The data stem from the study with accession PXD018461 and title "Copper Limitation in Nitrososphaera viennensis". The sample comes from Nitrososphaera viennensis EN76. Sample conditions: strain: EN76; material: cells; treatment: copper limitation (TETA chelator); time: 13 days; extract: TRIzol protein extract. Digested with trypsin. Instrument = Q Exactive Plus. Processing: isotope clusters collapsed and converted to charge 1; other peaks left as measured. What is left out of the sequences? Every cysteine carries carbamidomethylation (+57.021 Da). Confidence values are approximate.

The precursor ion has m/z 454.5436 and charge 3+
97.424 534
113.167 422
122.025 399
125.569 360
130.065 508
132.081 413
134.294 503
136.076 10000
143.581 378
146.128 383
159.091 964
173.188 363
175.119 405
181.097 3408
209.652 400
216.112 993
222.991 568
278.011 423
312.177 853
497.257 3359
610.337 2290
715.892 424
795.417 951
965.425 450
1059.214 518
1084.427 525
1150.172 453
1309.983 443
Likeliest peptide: YCGWGQIGQHR
Est. probability: 99%
Calculated monoisotopic mass: 1360.6095 Da; Protein: Large ribosomal subunit protein uL15 (rpl15p, A0A060HG71); Protein positions: 16-26; Taxon: Nitrososphaera viennensis; Neutral mass: 1360.609 Da; Order not shown by the fragments: Y1-W4, G5-Q6, G8-Q9
Assigned peaks: {"136.08": "imm(Y)", "497.26": "y4", "610.34": "y5", "159.09": "imm(W)", "795.42": "y7", "312.18": "y2", "175.12": "y1"}